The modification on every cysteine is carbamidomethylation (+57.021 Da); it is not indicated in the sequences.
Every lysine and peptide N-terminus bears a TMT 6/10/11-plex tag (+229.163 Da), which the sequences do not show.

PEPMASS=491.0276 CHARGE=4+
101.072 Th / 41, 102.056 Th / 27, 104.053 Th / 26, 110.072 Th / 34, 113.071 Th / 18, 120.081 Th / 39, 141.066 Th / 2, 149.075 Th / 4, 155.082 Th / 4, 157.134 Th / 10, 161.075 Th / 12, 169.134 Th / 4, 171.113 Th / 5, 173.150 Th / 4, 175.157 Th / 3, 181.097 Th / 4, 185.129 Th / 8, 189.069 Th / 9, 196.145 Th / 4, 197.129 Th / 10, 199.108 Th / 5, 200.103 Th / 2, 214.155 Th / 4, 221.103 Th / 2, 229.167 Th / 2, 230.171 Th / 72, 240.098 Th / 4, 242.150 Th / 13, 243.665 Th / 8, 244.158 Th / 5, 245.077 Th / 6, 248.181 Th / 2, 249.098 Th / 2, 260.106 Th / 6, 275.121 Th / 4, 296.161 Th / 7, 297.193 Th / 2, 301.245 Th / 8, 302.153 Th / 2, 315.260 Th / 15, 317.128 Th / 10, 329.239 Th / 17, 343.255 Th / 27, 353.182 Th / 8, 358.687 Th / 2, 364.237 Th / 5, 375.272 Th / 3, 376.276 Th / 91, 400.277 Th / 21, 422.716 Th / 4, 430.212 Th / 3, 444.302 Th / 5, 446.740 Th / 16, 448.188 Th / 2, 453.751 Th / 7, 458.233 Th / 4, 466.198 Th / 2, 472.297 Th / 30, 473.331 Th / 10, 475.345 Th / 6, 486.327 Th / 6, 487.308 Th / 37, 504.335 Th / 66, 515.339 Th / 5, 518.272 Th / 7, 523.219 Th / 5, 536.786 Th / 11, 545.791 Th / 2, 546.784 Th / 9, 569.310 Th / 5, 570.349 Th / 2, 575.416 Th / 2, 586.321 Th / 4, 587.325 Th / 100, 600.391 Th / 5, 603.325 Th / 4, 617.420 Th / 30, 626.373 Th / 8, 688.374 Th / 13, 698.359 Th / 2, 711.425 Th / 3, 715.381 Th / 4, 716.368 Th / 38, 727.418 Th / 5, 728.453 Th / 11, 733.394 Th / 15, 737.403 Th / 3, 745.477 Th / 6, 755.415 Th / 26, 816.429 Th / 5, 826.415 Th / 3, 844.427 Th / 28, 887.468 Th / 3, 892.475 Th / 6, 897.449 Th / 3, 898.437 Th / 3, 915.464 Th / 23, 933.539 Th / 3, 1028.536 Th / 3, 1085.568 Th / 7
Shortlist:
- IEDEQALGMQLQK, 99%
Molecular formula: C79[13C]8H147N19[15N]2O27S | Monoisotopic mass: 1960.0705 Da | Bond coverage: 12 of 12 | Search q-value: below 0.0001 | Measured neutral mass: 1960.081 Da | Order not fixed by the main ion series: none
What each peak is: [(376.28, "y1"), (504.34, "y2"), (617.42, "y3"), (745.48, "y4"), (933.54, "y6"), (343.26, "b1"), (472.30, "b2"), (587.33, "b3"), (716.37, "b4"), (844.43, "b5"), (915.46, "b6"), (1085.57, "b8"), (486.33, "y2-H2O"), (487.31, "y2-NH3"), (244.16, "y2-NH3 2+"), (600.39, "y3-NH3"), (728.45, "y4-NH3"), (569.31, "b3-H2O"), (698.36, "b4-H2O"), (826.42, "b5-H2O"), (897.45, "b6-H2O"), (898.44, "b6-NH3"), (315.26, "a1"), (444.30, "a2"), (688.37, "a4"), (816.43, "a5"), (887.47, "a6"), (157.13, "internal AL-CO"), (161.08, "internal GM-CO"), (171.11, "internal LG"), (185.13, "internal AL"), (189.07, "internal GM"), (200.10, "internal QA"), (214.16, "internal QL-CO"), (242.15, "internal QL"), (245.08, "internal ED"), (260.11, "internal MQ"), (302.15, "internal LGM"), (317.13, "internal GMQ"), (430.21, "internal LGMQ"), (101.07, "Imm-Q"), (102.06, "Imm-E"), (104.05, "Imm-M"), (230.17, "intact tag")]

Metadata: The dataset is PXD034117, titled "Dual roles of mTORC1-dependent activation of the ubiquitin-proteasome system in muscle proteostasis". Source organism: Mus musculus. Recorded for this sample: material: skeletal muscle. Peptides were generated by digestion with trypsin. MS/MS acquired on Q Exactive HF.